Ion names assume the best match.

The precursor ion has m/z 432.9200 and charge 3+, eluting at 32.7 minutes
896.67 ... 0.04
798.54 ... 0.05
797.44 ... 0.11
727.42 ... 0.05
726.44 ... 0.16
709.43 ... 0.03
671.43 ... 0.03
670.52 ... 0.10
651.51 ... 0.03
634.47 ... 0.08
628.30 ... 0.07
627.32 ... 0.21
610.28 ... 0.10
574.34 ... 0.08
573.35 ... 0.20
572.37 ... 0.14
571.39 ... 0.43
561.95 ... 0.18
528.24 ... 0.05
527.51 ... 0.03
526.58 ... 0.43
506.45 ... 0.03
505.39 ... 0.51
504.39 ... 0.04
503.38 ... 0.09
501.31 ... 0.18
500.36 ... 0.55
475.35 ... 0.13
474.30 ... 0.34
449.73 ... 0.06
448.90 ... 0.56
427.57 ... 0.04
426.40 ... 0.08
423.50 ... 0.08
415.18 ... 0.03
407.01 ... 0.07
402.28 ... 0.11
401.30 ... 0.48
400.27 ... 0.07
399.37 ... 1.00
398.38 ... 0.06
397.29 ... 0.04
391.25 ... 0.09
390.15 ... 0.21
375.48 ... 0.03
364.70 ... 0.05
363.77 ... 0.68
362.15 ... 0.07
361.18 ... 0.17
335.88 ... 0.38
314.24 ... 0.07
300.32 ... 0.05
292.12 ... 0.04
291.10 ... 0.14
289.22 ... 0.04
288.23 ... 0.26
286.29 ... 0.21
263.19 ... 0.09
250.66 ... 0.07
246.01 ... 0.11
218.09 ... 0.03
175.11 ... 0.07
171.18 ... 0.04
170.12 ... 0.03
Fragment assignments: 399.37 [b9(2+)], 363.77 [b8(2+)], 448.90 [b10(2+)], 500.36 [y4], 505.39 [b11(2+)], 401.30 [y3], 571.39 [y5], 526.58 [y11(2+)], 335.88 [y6(2+)], 288.23 [y2], 390.15 [b9-H2O(2+)], 627.32 [b7], 286.29 [y5(2+)], 501.31 [y4+i], 561.95 [b12(2+)], 726.44 [b8], 572.37 [y5+i], 797.44 [b9], 246.01 [b2], 402.28 [y3+i], 670.52 [y6], 610.28 [b7-NH3], 628.30 [b7+i], 250.66 [y4(2+)], 314.24 [b7(2+)], 175.11 [y1], 727.42 [b8+i], 798.54 [b9+i], 528.24 [b6], 671.43 [y6+i], 218.09 [a2]
Putative peptide: NMGPAGVVAVIIR, probability 0.99
Elemental formula: C57H101N17O15S
Theoretical neutral mass: 1295.7384 Da
Error: -0.2 ppm
Intensity explained: 75%
Cleavages seen: 8 of 12
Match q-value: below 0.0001
Organism: Eubacterium limosum
Observed mass: 1295.738 Da

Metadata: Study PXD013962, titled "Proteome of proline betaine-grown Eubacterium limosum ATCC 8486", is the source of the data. Sampled organism(s): Eubacterium limosum. Anaerobic cultures harvested at OD600 0.45; cryogrinding, RIPA and urea/thiourea lysis, TCA precipitation, trypsin digestion; 2D LC (high-pH C18, 8 fractions, then low-pH C18) on Orbitrap Fusion with CID/ETD ion-trap MS2. Proteins were cut into peptides with trypsin. Run on Orbitrap Fusion. The fragment scans are low resolution (about ±0.5 m/z).